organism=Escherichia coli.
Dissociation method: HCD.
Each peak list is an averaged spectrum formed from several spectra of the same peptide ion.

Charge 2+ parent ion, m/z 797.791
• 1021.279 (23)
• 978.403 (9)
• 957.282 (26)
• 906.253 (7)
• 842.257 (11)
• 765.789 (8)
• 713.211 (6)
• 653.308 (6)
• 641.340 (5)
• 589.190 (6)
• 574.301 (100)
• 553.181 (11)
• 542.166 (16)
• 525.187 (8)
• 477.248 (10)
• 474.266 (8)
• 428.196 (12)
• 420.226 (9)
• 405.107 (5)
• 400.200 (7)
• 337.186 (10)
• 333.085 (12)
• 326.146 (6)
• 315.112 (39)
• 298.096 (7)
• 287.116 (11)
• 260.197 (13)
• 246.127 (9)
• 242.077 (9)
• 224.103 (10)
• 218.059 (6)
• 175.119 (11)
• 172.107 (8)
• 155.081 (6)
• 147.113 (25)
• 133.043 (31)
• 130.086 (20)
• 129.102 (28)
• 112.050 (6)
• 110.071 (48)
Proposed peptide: DGC(cam)M(ox)HC(cam)EDPGC(cam)LK
Probability correct: 0.99
Molecular formula: C60H95N19O24S4 | Calculated monoisotopic mass: 1593.5680 Da | Protein's organism: Escherichia coli
Identified fragments: 147.113 y1, 260.197 y2, 420.226 y3, 477.248 y4, 574.301 y5, 978.403 y8, 333.085 b3, 906.253 b7, 1021.279 b8, 129.102 y1-H2O, 130.086 y1-NH3, 553.181 b5-CH4SO, 713.211 b6-CH4SO, 842.257 b7-CH4SO, 957.282 b8-CH4SO, 765.789 precursor-CH4SO²⁺, 155.081 int(PG), 218.059 int(GC(cam)), 298.096 int(HC(cam)), 315.112 int(PGC(cam)), 405.107 int(C(cam)ED), 428.196 int(PGC(cam)L), 542.166 int(HC(cam)ED), 110.071 imm(H), 133.043 imm(C(cam))